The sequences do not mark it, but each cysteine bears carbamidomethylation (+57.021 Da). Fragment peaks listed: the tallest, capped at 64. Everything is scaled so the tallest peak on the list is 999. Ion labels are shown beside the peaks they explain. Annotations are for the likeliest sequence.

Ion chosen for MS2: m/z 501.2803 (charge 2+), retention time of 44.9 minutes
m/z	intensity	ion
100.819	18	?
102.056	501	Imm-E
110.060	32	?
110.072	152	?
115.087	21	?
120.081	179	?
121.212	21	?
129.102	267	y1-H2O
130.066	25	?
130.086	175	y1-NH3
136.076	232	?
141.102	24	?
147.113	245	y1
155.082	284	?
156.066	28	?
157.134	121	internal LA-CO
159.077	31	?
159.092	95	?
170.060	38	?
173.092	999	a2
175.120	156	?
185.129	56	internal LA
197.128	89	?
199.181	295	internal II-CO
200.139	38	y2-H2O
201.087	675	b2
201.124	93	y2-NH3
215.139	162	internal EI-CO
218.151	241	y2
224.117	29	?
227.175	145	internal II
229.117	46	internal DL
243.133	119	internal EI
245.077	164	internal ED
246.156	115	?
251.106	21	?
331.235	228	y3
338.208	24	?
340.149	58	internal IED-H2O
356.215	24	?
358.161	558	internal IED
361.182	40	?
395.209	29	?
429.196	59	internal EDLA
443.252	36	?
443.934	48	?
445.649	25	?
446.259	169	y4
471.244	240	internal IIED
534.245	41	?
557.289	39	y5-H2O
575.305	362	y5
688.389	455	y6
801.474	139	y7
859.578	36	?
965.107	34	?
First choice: AEIIEDLAK
Confidence: 0.99
PTMs: none | Molecular formula: C44H76N10O16 | Calculated monoisotopic mass: 1000.5441 Da | Mass error: +2.0 ppm | Bond coverage: 7 of 8 | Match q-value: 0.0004 | Source protein: 4-phosphoerythronate dehydrogenase (pdxB, A0A0B7GYK1) | Residues: 13-21

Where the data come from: Sample conditions: material: cell pellet. Proteolytic enzyme: trypsin. Spectrometer: Q Exactive.